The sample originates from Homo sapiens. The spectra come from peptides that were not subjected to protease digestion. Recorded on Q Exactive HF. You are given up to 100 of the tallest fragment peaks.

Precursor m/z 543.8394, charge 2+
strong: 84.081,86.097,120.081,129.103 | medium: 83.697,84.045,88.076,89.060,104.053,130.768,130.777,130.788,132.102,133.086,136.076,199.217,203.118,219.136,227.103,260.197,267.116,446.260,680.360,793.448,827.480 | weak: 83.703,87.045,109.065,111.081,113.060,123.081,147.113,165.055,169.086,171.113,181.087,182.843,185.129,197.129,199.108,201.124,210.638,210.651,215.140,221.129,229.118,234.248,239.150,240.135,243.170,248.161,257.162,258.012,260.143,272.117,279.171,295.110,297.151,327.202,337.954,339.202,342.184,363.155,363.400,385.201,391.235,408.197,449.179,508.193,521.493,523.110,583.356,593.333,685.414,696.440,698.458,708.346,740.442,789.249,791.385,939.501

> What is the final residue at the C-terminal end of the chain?
Leucine or isoleucine (L/I).

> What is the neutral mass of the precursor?
Mass (neutral) 1085.664 Da, computed as (m/z − 1.00728) × 2.

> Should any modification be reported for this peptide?
No, none to report.

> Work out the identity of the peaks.
132.102 is y1, 260.197 is y2, 391.235 is y3, 257.162 is b2, 583.356 is b5, 696.440 is b6, 827.480 is b7, 243.170 is y2-NH3, 239.150 is b2-H2O, 240.135 is b2-NH3, 339.202 is b3-NH3, 84.045 is Imm-Q-NH3, 84.081 is Imm-K-NH3, 86.097 is Imm-L/I, 104.053 is Imm-M

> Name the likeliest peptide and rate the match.
1) KQVNILMKL [confident, 99%]

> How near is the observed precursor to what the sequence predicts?
m/z (calc) = 543.8388; error = +1.1 ppm.

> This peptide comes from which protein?
Exocyst complex component 1 (EXOC1, Q9NV70), residues 212 to 220.

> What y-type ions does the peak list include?
y1, y2 and y3.

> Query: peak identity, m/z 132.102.
The peak at m/z 132.102 is y1: the last residue (L), charge 1+.